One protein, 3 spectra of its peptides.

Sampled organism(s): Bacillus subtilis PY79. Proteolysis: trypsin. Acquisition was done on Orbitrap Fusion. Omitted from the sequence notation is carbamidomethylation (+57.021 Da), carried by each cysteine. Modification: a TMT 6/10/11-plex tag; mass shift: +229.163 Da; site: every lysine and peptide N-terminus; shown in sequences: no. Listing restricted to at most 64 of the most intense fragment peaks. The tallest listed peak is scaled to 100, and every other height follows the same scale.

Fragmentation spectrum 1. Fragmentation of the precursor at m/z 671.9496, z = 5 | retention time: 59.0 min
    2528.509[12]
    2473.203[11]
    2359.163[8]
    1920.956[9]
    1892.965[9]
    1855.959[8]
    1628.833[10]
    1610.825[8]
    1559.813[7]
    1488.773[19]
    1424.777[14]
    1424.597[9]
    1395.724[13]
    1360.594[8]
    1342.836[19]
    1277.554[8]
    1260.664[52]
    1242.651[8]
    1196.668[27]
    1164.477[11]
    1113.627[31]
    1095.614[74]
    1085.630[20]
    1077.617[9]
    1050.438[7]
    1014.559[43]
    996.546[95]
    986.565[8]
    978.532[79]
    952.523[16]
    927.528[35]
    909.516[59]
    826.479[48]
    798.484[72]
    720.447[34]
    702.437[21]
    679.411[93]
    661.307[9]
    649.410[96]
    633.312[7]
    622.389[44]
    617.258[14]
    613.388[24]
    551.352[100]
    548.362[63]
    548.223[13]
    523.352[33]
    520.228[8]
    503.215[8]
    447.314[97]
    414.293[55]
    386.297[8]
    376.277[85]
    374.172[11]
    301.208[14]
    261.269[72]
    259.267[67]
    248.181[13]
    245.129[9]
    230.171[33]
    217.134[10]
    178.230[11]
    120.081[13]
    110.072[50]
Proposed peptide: AIHAGFTSVM[+15.9949]IDASHHPFEENVATTAK, 0.99
Fragment ions: 376.277 [y1], 447.314 [y2], 548.362 [y3], 649.410 [y4], 720.447 [y5], 301.208 [b1], 414.293 [b2], 551.352 [b3], 622.389 [b4], 679.411 [b5], 826.479 [b6], 927.528 [b7], 1014.559 [b8], 1113.627 [b9], 1260.664 [b10], 1488.773 [b12], 1559.813 [b13], 1920.956 [b16], 702.437 [y5-18], 909.516 [b7-18], 996.546 [b8-18], 1095.614 [b9-18], 1196.668 [b10-64], 1242.651 [b10-18], 1424.777 [b12-64], 1628.833 [b14-18], 2359.163 [b20-64], 2473.203 [b21-64], 386.297 [a2], 523.352 [a3], 798.484 [a6], 986.565 [a8], 1085.630 [a9], 1892.965 [a16], 217.134 [int. PF-28], 245.129 [int. PF], 374.172 [int. PFE], 503.215 [int. PFEE], 617.258 [int. PFEEN], 110.072 [imm H], 120.081 [imm F], 230.171 [intact tag]

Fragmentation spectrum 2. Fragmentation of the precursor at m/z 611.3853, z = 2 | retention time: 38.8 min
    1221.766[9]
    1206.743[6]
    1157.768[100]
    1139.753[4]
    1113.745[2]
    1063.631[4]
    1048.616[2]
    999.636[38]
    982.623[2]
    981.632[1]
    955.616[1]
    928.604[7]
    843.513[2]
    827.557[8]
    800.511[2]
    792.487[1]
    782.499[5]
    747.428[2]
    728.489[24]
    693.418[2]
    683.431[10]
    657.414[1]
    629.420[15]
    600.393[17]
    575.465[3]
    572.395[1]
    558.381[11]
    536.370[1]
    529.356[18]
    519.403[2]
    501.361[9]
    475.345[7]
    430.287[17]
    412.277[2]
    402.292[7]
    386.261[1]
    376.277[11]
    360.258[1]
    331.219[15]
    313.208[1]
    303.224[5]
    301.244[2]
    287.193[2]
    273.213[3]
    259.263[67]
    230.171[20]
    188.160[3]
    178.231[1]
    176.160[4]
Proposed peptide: TVVAM[+15.9949]VK, 0.99
Fragment ions: 376.277 [y1], 475.345 [y2], 693.418 [y4], 792.487 [y5], 331.219 [b1], 430.287 [b2], 529.356 [b3], 600.393 [b4], 747.428 [b5], 558.381 [y3-64], 629.420 [y4-64], 728.489 [y5-64], 827.557 [y6-64], 412.277 [b2-18], 683.431 [b5-64], 782.499 [b6-64], 303.224 [a1], 402.292 [a2], 501.361 [a3], 572.395 [a4], 1221.766 [prec], 230.171 [intact tag]

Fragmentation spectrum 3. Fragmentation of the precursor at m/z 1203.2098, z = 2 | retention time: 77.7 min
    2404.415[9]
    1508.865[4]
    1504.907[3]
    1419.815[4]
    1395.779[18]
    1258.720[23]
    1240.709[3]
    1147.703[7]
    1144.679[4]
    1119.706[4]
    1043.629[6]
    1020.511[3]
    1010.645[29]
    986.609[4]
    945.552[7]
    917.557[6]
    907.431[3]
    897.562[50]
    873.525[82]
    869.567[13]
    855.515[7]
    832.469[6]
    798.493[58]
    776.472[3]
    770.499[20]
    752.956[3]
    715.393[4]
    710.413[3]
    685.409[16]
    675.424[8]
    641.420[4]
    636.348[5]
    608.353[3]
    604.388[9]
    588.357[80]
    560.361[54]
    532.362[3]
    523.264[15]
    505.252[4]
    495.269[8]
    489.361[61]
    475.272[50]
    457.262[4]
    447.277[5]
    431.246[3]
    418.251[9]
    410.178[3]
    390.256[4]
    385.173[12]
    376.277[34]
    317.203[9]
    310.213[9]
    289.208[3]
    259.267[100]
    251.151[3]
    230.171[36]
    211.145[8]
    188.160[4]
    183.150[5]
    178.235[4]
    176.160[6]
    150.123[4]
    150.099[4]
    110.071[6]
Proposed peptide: STGLPLVLHGGTGIPTADIK, 0.99
Fragment ions: 376.277 [y1], 489.361 [y2], 604.388 [y3], 675.424 [y4], 776.472 [y5], 873.525 [y6], 986.609 [y7], 1043.629 [y8], 1144.679 [y9], 1258.720 [y11], 1395.779 [y12], 1508.865 [y13], 317.203 [b1], 418.251 [b2], 475.272 [b3], 588.357 [b4], 685.409 [b5], 798.493 [b6], 897.562 [b7], 1010.645 [b8], 1147.703 [b9], 1419.815 [b13], 710.413 [b13^2], 855.515 [y6-18], 1240.709 [y11-18], 457.262 [b3-18], 289.208 [a1], 390.256 [a2], 447.277 [a3], 560.361 [a4], 770.499 [a6], 869.567 [a7], 1119.706 [a9], 183.150 [int. LP-28], 211.145 [int. LP], 251.151 [int. LH], 310.213 [int. PLV], 385.173 [int. PTAD], 110.071 [imm H], 230.171 [intact tag]

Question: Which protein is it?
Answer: Probable fructose-bisphosphate aldolase (fbaA, P13243).

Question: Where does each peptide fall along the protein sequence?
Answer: TVVAMVK (62-68), AIHAGFTSVMIDASHHPFEENVATTAK (96-122), STGLPLVLHGGTGIPTADIK (201-220).

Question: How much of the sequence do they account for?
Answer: The peptides cover 54 of the 285 residues, i.e. 19%.